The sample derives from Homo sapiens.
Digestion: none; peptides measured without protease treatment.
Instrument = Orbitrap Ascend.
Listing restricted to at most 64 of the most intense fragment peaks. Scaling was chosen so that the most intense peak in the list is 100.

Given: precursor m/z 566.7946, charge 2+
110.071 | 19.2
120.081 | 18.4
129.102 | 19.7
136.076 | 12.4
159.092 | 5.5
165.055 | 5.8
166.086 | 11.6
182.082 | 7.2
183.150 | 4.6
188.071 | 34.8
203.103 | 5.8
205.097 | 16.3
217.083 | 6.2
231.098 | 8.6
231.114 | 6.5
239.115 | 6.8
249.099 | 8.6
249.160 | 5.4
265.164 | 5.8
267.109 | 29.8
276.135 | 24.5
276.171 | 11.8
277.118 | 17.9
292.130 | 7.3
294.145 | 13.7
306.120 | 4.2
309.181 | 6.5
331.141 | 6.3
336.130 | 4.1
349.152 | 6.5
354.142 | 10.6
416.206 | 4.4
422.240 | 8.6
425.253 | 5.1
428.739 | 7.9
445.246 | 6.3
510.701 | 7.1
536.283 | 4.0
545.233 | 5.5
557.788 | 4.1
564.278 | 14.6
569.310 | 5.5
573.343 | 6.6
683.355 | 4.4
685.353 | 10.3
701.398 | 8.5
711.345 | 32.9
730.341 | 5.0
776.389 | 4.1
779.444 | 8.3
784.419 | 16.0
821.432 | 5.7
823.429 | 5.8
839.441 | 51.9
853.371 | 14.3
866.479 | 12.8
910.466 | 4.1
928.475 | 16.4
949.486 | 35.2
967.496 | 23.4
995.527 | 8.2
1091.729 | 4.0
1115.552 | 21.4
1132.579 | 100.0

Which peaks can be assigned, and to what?
y1 at 166.086 | y2 at 294.145 | y3 at 422.240 | y4 at 569.310 | y6 at 779.444 | y7 at 866.479 | y8 at 995.527 | b2 at 267.109 | b3 at 354.142 | b5 at 564.278 | b6 at 711.345 | b7 at 839.441 | b8 at 967.496 | y2-H2O at 276.135 | y2-NH3 at 277.118 | b2-H2O at 249.099 | b3-H2O at 336.130 | b7-H2O at 821.432 | b8-H2O at 949.486 | a2 at 239.115 | a5 at 536.283 | a6 at 683.355 | prec-H2O²⁺ at 557.788 | prec at 1132.579 | ES internal at 217.083 | FK internal at 276.171 | SPIF internal at 445.246 | imm. H at 110.071 | imm. F at 120.081

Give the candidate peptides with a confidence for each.
HESPIFKQF
Confidence in the match: 0.99

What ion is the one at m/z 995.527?
The peak at m/z 995.527 is y8: the last 8 residues (ESPIFKQF), charge 1+.

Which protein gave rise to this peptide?
Macrophage-capping protein (CAPG, P40121), residues 335 to 343.